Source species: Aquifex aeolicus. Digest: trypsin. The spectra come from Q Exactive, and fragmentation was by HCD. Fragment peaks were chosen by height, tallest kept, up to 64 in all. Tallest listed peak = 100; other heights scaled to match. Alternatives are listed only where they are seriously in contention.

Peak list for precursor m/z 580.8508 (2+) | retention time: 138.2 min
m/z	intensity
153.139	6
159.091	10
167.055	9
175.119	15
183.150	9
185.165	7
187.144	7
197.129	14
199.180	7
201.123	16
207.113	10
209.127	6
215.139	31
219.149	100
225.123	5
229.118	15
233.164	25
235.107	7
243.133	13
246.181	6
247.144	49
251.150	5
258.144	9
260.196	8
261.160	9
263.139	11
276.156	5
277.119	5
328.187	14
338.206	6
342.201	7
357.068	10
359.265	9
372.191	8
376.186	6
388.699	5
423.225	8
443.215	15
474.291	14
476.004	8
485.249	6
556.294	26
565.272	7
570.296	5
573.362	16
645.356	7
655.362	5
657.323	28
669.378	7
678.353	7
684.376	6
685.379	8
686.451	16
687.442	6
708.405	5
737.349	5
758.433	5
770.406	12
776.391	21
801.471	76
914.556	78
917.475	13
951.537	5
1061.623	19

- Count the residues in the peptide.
  Peptide length = 10 residues.

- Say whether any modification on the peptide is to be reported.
  No, none to report.

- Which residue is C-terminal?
  Lysine, i.e. K.

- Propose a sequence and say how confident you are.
  VFIDIVDLVK (99%)

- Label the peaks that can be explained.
  201.123: internal ID-CO | 219.149: a2 | 229.118: internal ID | 233.164: internal FI-CO | 246.181: y2 | 247.144: b2 | 261.160: internal FI | 328.187: internal DIV | 342.201: internal IDI | 359.265: y3 | 376.186: internal FID | 443.215: internal DIVD | 474.291: y4 | 573.362: y5 | 686.451: y6 | 801.471: y7 | 914.556: y8 | 1061.623: y9
Probably mixed in: ELFLSFFEK, charge 2, m/z 580.31; its peaks: 243.133: b2 | 276.156: y2 | 423.225: y3 | 570.296: y4 | 657.323: y5 | 770.406: y6 | 917.475: y7